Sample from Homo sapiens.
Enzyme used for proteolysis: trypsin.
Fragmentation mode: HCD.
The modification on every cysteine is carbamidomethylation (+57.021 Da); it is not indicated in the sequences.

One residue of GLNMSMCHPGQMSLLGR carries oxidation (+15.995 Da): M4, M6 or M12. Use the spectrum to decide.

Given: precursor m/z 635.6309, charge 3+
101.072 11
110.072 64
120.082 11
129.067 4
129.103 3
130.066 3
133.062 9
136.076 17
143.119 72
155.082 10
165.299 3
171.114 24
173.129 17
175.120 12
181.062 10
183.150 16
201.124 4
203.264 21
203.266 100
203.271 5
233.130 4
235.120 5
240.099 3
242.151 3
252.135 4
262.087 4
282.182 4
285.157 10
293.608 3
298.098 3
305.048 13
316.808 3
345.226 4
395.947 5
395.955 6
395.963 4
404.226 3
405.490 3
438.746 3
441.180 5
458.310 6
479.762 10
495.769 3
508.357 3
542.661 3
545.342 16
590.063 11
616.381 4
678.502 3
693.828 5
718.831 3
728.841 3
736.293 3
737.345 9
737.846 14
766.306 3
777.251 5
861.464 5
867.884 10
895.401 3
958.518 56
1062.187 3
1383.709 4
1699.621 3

The site is M4, and the peptide is written GLNM(+15.99)SMCHPGQMSLLGR. With the modification on M4 there is a fit to y12(2+) at 693.828 and y13(2+) at 737.345; with it on M6 there is not. y9(2+) at 479.762, y13(2+) at 737.345 and y9 at 958.518 can be explained by M4 but not by M12.

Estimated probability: 99%
Fragment assignments: 175.120 is y1, 345.226 is y3, 458.310 is y4, 545.342 is y5, 861.464 is y8, 958.518 is y9, 479.762 is y9(2+), 693.828 is y12(2+), 737.345 is y13(2+), 867.884 is y15(2+), 171.114 is b2, 285.157 is b3, 143.119 is a2, 155.082 is int PG, 173.129 is int SL-CO, 201.124 is int SL, 235.120 is int HP, 262.087 is int NM(+15.99), 298.098 is int CH, 101.072 is immonium Q, 110.072 is immonium H, 737.846 is y13(2+) isotope